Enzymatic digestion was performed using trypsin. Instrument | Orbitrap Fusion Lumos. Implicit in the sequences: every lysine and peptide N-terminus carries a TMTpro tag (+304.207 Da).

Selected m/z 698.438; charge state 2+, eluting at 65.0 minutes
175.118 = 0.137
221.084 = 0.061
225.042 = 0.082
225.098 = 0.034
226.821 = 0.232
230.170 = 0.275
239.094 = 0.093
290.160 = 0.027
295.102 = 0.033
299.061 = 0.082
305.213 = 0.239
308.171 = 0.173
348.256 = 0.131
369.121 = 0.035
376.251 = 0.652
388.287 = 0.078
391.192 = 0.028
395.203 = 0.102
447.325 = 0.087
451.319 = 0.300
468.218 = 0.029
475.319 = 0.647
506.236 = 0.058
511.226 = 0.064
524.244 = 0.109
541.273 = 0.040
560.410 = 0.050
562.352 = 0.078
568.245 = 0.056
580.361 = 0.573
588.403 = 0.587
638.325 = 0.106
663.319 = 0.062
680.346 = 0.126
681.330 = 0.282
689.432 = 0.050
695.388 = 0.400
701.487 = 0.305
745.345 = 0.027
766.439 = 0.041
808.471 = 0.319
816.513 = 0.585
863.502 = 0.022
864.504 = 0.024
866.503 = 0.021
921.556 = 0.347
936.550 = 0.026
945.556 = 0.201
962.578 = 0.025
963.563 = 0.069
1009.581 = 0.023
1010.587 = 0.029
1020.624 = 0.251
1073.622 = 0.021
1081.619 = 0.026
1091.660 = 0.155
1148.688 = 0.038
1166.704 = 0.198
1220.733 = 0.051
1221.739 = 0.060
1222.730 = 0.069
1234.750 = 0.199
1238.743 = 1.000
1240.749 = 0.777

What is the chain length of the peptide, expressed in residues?
7 residues in total.

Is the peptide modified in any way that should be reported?
No, there is none to report.

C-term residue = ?
K (lysine).

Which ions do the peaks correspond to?
y1 +K = 451.319, y2 +E = 580.361, y3 +D = 695.388, y4 +L = 808.471, y5 +L = 921.556, y6 +V = 1020.624, b1 +A = 376.251, b2 +V = 475.319, b3 +L = 588.403, b4 +L = 701.487, b5 +D = 816.513, b6 +E = 945.556, y2-H2O = 562.352, a1 = 348.256, a2 = 447.325, a3 = 560.410, precursor-H2O 2+ = 689.432, intact tag = 305.213

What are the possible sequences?
AVLLDEK - almost certain, 99%

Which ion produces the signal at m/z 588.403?
The peak at m/z 588.403 is the ion b3, which here means the first 3 residues (AVL), charge 1+.

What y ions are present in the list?
y1, y2, y3, y4, y5 and y6.